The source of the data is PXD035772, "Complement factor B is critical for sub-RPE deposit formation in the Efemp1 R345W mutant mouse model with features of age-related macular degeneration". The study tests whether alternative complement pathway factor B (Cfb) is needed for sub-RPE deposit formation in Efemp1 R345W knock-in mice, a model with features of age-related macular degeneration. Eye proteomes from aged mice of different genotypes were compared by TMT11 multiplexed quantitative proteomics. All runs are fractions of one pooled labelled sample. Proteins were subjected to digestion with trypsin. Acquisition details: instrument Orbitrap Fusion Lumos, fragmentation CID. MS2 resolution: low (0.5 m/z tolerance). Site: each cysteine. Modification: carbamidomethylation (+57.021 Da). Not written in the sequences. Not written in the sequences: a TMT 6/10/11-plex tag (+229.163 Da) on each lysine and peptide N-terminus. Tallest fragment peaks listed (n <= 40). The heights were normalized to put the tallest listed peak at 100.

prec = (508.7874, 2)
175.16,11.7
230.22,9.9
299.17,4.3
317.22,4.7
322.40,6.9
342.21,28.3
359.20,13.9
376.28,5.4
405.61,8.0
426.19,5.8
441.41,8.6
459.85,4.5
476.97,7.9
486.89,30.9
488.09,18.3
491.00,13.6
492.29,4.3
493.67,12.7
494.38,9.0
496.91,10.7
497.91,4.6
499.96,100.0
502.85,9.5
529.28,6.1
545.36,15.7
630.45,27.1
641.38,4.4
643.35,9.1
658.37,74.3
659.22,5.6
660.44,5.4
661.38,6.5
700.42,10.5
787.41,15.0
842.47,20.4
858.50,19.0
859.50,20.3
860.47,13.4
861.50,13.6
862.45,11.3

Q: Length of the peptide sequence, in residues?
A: Number of residues: 8.

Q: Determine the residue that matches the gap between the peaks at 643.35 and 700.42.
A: The observed gap, 57.07, agrees with the residue mass of glycine (G), 57.02.

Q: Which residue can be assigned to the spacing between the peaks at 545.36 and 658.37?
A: The observed gap, 113.01, agrees with the residue mass of leucine or isoleucine (L/I), 113.08.

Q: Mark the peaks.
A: 175.16: y1, 359.20: y3, 529.28: y5, 643.35: y6, 322.40: y6^2+, 700.42: y7, 317.22: b1, 545.36: b4, 658.37: b5, 842.47: b7, 342.21: y3-NH3, 641.38: b5-NH3, 499.96: parent-H2O^2+, 659.22: b5 iso1

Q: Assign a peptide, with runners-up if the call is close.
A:
* SGNGIPSR: very high

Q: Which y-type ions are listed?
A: y1, y3, y5, y6 and y7.

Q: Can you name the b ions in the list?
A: b1, b4, b5 and b7.

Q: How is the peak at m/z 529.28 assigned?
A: At m/z 529.28: y5, corresponding to the last 5 residues (GIPSR), charge 1+.